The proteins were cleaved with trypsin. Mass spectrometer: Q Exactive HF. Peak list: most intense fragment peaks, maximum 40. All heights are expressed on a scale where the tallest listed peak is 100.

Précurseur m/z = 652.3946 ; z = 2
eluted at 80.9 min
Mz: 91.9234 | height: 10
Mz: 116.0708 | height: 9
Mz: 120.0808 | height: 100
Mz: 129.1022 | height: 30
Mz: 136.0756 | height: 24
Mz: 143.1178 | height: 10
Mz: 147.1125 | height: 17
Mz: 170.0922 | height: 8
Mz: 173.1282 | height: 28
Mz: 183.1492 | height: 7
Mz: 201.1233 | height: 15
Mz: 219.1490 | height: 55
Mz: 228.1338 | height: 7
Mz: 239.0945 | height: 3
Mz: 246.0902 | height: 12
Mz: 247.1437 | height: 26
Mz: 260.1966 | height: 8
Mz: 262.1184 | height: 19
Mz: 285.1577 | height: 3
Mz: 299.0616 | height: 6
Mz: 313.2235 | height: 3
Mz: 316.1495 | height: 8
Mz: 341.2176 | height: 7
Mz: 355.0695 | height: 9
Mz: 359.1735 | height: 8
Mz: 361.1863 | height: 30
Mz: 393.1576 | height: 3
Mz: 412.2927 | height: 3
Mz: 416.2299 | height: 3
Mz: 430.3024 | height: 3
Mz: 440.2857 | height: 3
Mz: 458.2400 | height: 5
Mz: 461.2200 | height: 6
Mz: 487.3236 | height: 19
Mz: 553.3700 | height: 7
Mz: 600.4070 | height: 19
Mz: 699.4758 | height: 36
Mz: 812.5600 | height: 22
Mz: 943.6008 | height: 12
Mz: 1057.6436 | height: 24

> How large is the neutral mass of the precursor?
In daltons, 1302.775, from (m/z − 1.00728) × 2.

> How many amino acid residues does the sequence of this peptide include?
12 residues long.

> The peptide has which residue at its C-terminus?
K (lysine).

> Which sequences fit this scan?
VFNMIVLGGLLK
Estimated confidence: secure, 99%
Alternative assignments: nothing close

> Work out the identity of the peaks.
120.0808 immonium F | 219.1490 a2 | 699.4758 y7 | 361.1863 b3 | 129.1022 y1-H2O | 247.1437 b2 | 1057.6436 y10 | 812.5600 y8 | 600.4070 y6 | 262.1184 int. FN | 487.3236 y5 | 147.1125 y1 | 943.6008 y9 | 246.0902 int. NM | 260.1966 y2 | 359.1735 int. NMI | 228.1338 int. LGG | 341.2176 int. LGGL | 458.2400 int. NMIV | 430.3024 y4 | 412.2927 y4-H2O | 393.1576 int. FNM